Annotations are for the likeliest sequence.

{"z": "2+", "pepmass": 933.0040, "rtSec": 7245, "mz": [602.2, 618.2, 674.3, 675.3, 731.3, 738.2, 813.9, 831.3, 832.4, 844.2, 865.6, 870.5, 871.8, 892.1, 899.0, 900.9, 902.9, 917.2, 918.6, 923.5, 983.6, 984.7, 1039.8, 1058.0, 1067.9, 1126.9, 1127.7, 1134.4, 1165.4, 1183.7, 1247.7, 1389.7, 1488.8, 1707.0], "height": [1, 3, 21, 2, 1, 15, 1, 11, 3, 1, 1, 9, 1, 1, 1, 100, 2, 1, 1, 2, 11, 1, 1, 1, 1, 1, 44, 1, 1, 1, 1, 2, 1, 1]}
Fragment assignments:
- 618.2: y6
- 738.2: b4
- 1127.7: y10
Rank 1: [TMT6plex]-M[Oxidation]VFDPWLIGPAFAR
Estimated confidence: 90%
Lower-ranked matches: none close
Molecular formula: C87[13C]4H134N19[15N]O20S
Calculated mass: 1863.9909 Da
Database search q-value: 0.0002
Protein: Cytidine monophosphate-N-acetylneuraminic acid hydroxylase (Cmah, Q61419)
Precursor neutral mass: 1863.993 Da
Order taken from the database: M1-D4, P5-I8, G9-R14

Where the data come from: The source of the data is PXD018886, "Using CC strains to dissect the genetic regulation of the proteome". The analysed material came from Mus musculus. Proteins were subjected to digestion with trypsin. The measurements used Orbitrap Fusion Lumos as the mass spectrometer and CID for fragmentation. Fragment m/z values are accurate only to about 0.5.